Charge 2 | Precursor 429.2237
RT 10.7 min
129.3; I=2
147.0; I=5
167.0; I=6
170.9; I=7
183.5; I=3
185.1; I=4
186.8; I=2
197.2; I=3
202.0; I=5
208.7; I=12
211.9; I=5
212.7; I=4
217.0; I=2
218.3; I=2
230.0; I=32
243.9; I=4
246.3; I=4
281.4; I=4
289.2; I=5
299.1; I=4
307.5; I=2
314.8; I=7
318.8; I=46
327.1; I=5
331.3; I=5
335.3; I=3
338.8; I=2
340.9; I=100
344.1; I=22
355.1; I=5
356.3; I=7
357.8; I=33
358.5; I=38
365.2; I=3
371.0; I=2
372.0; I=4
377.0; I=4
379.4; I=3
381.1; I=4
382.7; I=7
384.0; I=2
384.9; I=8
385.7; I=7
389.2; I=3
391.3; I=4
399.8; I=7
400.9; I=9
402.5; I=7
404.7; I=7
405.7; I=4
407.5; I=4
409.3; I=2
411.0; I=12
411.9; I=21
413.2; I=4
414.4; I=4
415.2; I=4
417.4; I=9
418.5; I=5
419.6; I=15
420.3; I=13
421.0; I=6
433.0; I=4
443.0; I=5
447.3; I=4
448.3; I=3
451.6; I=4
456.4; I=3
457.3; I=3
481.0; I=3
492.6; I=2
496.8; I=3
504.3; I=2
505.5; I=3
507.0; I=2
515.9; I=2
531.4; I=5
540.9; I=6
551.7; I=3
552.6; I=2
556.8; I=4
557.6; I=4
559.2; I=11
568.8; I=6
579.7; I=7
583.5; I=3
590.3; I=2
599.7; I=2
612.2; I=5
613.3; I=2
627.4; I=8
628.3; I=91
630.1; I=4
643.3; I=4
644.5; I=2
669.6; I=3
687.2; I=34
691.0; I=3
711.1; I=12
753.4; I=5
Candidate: NDPELAAK
Conf.: 99%
Mods: none
Elemental formula: C36H60N10O14
Monoisotopic mass: 856.4290 Da
Error: +4.4 ppm
Intensity explained: 20%
Backbone bonds with an ion: 4 of 7
Protein match: Phosphoglycerate kinase (pgk, A0ABQ0EAF9)
Species: Desulfovibrio falkowii
Neutral mass: 856.433 Da
Peak annotations: 147.0 y1 | 230.0 b2 | 289.2 y3 | 299.1 a3 | 327.1 b3 | 420.3 precursor-H2O²⁺ | 628.3 y6 | 711.1 b7

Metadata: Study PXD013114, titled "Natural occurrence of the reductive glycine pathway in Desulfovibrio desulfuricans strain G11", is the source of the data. The specimen is from Desulfovibrio falkowii. Cell pellets sonicated; 10 µg protein on C18 Empore stage-tip, DTT reduction, alkylation, on-tip trypsin digestion; nanoLC (Magic C18AQ) with LTQ-Orbitrap XL, label-free. Sample details: strain: G11 (DSM 7057); material: cells; medium: heterotrophic (acetate/H2/CO2/sulphate); time: late exponential phase. Enzyme: trypsin. MS/MS fragmentation: CID. Fragment m/z values are accurate only to about 0.5.